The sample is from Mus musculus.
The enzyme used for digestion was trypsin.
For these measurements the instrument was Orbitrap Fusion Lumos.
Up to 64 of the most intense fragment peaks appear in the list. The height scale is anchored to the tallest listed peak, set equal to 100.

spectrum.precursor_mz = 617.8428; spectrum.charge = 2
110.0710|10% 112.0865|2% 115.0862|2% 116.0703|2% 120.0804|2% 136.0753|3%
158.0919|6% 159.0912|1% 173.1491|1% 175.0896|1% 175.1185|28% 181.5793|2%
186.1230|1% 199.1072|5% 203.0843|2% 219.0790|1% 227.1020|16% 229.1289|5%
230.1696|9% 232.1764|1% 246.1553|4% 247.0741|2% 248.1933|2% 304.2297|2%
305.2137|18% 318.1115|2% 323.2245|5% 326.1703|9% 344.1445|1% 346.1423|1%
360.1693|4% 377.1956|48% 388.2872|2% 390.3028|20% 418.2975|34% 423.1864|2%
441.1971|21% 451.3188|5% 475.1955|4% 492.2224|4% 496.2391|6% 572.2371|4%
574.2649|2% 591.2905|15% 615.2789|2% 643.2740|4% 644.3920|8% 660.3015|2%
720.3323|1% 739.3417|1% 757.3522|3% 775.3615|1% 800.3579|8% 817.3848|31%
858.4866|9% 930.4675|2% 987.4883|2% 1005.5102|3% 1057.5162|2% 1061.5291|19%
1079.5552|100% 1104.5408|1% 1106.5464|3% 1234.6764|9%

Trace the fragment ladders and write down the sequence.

The precursor ion at m/z 617.8428 carries charge 2+, so its neutral mass is 1233.671 Da.

In the y series, reading runs from the C-terminus and begins at water plus a proton (19.018):
y1 175.1185: +156.1007 = R
y2 246.1553: +71.0368 = A
y3 377.1956: +131.0403 = M
y4 492.2224: +115.0268 = D
y5 591.2905: +99.0681 = V
y6 720.3323: +129.0418 = E
y7 817.3848: +97.0525 = P
Remainder from the last y ion to MH+: 417.29 = L/I with the terminal +304.21

b series read N-terminus first; origin at a proton (1.007):
b1 418.2975: +417.2902 = L/I with the terminal +304.21
b3 644.3920: +226.0945 = perhaps E + P (order unknown)
b5 858.4866: +214.0946 = perhaps D + V (order unknown)
Last b -> MH+ - H2O (whole peptide): 358.18 = a gap, left open

Sequence matched: (tmtpro)-IPEVDMAR (theoretical mass 1233.671 Da). These steps cannot tell L from I.

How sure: very high
Peak labels:
mz,ion
175.12,y1
246.16,y2
377.20,y3
492.22,y4
591.29,y5
720.33,y6
817.38,y7
418.30,b1
644.39,b3
858.49,b5
158.09,y1-NH3
229.13,y2-NH3
360.17,y3-NH3
475.20,y4-NH3
574.26,y5-NH3
800.36,y7-NH3
390.30,a1
1234.68,precursor
175.09,MA-CO internal
199.11,PE-CO internal
203.08,MA internal
219.08,DM-CO internal
227.10,PE internal
247.07,DM internal
318.11,DMA internal
326.17,PEV internal
344.14,EVD internal
346.14,VDM internal
441.20,PEVD internal
572.24,PEVDM internal
643.27,PEVDMA internal
112.09,imm(R-NH3)
305.21,tag ion